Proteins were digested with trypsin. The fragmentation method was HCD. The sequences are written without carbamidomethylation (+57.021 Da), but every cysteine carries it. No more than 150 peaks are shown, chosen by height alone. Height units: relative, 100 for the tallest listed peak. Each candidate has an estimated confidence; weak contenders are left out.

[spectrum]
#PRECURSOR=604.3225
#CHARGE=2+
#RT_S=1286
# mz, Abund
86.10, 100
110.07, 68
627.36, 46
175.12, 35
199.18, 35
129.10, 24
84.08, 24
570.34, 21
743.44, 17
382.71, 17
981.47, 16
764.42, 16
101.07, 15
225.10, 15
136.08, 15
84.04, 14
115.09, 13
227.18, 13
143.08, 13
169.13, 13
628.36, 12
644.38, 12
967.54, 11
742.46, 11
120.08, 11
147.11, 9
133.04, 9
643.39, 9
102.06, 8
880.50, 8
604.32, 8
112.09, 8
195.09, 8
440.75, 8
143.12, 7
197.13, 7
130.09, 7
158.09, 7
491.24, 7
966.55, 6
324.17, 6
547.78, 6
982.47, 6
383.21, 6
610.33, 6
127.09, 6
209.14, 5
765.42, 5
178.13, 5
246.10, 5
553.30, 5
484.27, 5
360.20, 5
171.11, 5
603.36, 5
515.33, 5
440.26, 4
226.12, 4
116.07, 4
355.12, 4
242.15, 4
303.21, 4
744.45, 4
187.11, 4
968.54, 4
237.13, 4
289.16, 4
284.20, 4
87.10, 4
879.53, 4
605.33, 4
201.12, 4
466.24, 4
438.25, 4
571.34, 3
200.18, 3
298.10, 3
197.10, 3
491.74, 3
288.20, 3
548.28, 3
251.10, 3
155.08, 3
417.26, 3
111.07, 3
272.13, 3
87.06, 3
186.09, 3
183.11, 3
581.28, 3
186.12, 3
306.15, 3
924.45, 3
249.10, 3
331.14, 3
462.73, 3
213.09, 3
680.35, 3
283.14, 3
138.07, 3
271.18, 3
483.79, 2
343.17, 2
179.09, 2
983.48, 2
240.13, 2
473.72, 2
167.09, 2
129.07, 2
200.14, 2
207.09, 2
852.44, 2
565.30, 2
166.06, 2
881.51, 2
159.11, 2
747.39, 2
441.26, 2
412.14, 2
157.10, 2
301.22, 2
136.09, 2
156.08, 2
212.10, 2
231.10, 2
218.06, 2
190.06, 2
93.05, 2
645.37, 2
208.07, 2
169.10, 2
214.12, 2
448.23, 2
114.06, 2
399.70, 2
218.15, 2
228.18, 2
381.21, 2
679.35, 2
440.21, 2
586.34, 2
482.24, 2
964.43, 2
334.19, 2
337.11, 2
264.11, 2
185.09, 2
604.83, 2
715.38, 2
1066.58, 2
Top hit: LLGCHGPLANR [almost certain, 99%]
PTMs: only the fixed ones
Calculated monoisotopic mass: 1206.6292 Da
Precursor error: +1.1 ppm
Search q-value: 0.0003
Measured neutral mass: 1206.630 Da
Order taken from the database: P7-L8
Peak assignments: Imm-L/I 86.10, Imm-N 87.06, Imm-L/I isotope 87.10, Imm-H 110.07, Imm-H isotope 111.07, Imm-R-NH3 112.09, internal-GP-CO 127.09, Imm-C(cam) 133.04, internal-LG-CO 143.12, internal-GP 155.08, y1-NH3 158.09, internal-HG-CO 167.09, internal-LG 171.11, y1 175.12, internal-AN 186.09, internal-GC-CO 190.06, internal-HG 195.09, a2 199.18, a2 isotope 200.18, internal-GC 218.06, b2 227.18, b2 isotope 228.18, y2-NH3 272.13, b3 284.20, y2 289.16, internal-CH 298.10, internal-LGC 331.14, y3-NH3 343.17, internal-GCH 355.12, y3 360.20, y7^2 382.71, y7^2 isotope 383.21, internal-GCHG 412.14, y8^2 462.73, y9^2 491.24, y9^2 isotope 491.74, y10^2 547.78, y10^2 isotope 548.28, y5 570.34, y5 isotope 571.34, b5 581.28, prec^2 604.32, y6-NH3 610.33, y6 627.36, y6 isotope 628.36, y7-NH3 747.39, y7 764.42, y7 isotope 765.42, y8 924.45, y9 981.47, y9 isotope 982.47, y9 2nd isotope 983.48